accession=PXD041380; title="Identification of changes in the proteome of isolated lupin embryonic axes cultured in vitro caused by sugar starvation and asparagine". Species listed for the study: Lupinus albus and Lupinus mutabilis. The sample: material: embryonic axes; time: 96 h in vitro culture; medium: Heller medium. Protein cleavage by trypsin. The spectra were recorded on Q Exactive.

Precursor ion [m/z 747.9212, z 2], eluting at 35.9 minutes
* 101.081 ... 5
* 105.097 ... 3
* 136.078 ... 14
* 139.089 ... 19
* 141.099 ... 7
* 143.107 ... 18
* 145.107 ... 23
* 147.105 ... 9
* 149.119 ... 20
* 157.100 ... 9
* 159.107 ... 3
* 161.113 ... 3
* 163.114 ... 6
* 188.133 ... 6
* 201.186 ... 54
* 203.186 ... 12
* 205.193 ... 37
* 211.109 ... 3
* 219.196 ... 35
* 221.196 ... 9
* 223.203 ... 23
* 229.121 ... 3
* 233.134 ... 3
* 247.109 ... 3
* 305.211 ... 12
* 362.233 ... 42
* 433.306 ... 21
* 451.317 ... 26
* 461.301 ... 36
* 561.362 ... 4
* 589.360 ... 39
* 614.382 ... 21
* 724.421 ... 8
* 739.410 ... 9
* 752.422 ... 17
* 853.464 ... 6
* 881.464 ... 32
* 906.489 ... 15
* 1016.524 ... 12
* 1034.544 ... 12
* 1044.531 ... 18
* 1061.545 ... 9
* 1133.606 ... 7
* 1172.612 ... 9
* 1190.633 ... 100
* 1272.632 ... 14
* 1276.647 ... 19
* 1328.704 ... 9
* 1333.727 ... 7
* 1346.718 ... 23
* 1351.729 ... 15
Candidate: (+304.21)-GVQYEYK(+304.21) [firm]
Molecular formula: C55[13C]14H107N15[15N]2O19; Monoisotopic mass: 1493.8340 Da; Mass error: -4.1 ppm; Explained intensity: 37%; Cleavages seen: 6 of 6; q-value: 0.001; Source protein: Glutathione S-transferase (Lalb_Chr03g0031501, A0A6A4QSP8); Position in protein: 27-33; Measured neutral mass: 1493.828 Da
Marked peaks:
- 362.23: b1
- 589.36: b3
- 461.30: b2
- 881.46: b5
- 451.32: y1
- 433.31: a2
- 614.38: y2
- 1044.53: b6
- 752.42: b4
- 906.49: y4
- 305.21: intact tag
- 1034.54: y5
- 1016.52: y5-H2O
- 739.41: parent-NH3^2
- 1133.61: y6
- 561.36: a3